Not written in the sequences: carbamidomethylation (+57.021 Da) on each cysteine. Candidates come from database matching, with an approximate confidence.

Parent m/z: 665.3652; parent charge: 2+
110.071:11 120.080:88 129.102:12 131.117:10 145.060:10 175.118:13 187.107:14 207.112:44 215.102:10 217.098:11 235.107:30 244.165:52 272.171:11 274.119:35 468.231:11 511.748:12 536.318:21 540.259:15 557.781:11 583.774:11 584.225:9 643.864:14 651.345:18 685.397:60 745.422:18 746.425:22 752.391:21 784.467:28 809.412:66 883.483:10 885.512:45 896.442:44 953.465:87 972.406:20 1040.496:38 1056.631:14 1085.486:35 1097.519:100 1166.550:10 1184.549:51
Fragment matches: 685.397 is y7+ | 885.512 is y9+ | 274.119 is b2+ | 784.467 is y8+ | 175.118 is y1+ | 272.171 is y2+
Best match: LCK[+43.0058]TVGATALPR - fairly high
Elemental formula: C56H100N18O17S
Theoretical neutral mass: 1328.7235 Da
Matched intensity: 17%
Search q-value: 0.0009
Source protein: T-complex protein 1 subunit theta (CCT8, P50990)
Organism: Homo sapiens
Residues whose order the peaks leave open: L1-C2, G6-L10

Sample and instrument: Sample: Homo sapiens. Recorded for this sample: material: colon biopsy tissue; clinical group: severe ulcerative colitis; treatment: none (no infliximab history). Proteins were subjected to digestion with trypsin. The measurements used Orbitrap Exploris 480 as the mass spectrometer and HCD for fragmentation.